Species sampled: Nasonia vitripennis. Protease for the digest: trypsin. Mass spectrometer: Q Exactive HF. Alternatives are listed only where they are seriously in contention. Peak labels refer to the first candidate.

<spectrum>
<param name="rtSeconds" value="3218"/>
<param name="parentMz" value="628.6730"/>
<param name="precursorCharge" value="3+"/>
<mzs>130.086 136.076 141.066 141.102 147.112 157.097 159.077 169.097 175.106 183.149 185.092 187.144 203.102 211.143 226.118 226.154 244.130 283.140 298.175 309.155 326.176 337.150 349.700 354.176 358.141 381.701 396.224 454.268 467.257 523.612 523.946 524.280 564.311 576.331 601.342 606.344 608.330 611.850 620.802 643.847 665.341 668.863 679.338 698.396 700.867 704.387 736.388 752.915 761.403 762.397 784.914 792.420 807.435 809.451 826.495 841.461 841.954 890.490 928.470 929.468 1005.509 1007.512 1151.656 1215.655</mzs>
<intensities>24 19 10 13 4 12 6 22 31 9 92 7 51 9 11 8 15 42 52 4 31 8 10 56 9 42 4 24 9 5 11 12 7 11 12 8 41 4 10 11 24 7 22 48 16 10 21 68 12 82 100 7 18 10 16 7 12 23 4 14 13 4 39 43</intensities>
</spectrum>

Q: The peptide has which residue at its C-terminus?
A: That is arginine (R).

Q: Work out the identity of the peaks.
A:
  141.10 internal-PA-CO
  169.10 internal-PA
  175.11 a2
  183.15 internal-LP-CO
  185.09 b2-H2O
  203.10 b2
  211.14 internal-LP
  226.15 internal-KP
  244.13 internal-DK
  283.14 internal-PAN
  298.18 b3-H2O
  349.70 y6-CH4SO++
  354.18 internal-PANA
  381.70 y6++
  396.22 internal-LPAN
  454.27 internal-PIDK
  523.61 y14+++
  564.31 internal-PANAPI
  576.33 y10-CH4SO++
  601.34 y5-CH4SO
  608.33 y10++
  611.85 y11-CH4SO++
  643.85 y11++
  665.34 y5
  698.40 y6-CH4SO
  700.87 y12++
  704.39 y13-CH4SO++
  736.39 y13++
  752.92 y14-CH4SO++
  762.40 y6
  784.91 y14++
  809.45 y15-CH4SO++
  826.50 y7-CH4SO
  841.46 y15++
  890.49 y7
  1005.51 y8
  1151.66 y10-CH4SO
  1215.66 y10

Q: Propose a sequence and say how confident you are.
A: TTLPANAPIDKPPVFM(ox)R (confidence 99%)